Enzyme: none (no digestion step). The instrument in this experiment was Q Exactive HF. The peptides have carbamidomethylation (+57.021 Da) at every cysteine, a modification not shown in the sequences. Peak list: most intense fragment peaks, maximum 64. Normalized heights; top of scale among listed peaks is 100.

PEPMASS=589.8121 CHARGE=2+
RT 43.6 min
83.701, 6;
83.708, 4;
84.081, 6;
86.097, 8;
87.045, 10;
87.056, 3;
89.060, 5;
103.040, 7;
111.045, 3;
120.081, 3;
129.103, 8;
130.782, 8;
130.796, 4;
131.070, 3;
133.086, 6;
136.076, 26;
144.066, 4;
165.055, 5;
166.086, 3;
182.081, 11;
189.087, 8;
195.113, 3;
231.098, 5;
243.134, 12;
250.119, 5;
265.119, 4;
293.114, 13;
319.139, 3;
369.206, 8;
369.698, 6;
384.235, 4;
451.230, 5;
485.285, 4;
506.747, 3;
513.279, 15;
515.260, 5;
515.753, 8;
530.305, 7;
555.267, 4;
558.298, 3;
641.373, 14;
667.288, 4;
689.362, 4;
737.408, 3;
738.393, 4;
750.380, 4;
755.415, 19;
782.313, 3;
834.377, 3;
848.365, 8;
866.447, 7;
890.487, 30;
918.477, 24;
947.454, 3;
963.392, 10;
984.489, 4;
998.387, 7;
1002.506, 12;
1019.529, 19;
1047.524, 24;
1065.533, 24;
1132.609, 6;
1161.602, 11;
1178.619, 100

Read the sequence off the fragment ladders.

The precursor appears at m/z 589.8121 with charge 2+; its neutral mass is 1177.610 Da.

In the b series, reading runs from the N-terminus and begins at a proton (1.007):
b 384.235: +383.228 = an unassigned stretch
b 513.279: +129.044 = E
b 641.373: +128.094 = K
b 755.415: +114.042 = N
b 918.477: +163.062 = Y
b 1047.524: +129.047 = E
Delta mass, final b ion to full peptide (MH+ minus water): 113.08 = L/I

The steps fix <gap 383.228>EKNYEL, where a mass stands for residues that they leave open. Each L may be isoleucine.

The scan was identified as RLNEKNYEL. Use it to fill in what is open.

RLN weighs 383.228, for the gap of 383.228.
Its calculated mass is 1177.609 Da, and the precursor gives 1177.610.

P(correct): 99%
Peak assignments:
384.235 b3
513.279 b4
641.373 b5
755.415 b6
918.477 b7
1047.524 b8
243.134 y2-H2O
737.408 b6-H2O
738.393 b6-NH3
369.206 b6-H2O^2
369.698 b6-NH3^2
451.230 b7-NH3^2
515.260 b8-H2O^2
515.753 b8-NH3^2
485.285 a4
890.487 a7
1019.529 a8
1178.619 precursor
84.081 immonium K-NH3
86.097 immonium L/I
87.056 immonium N
136.076 immonium Y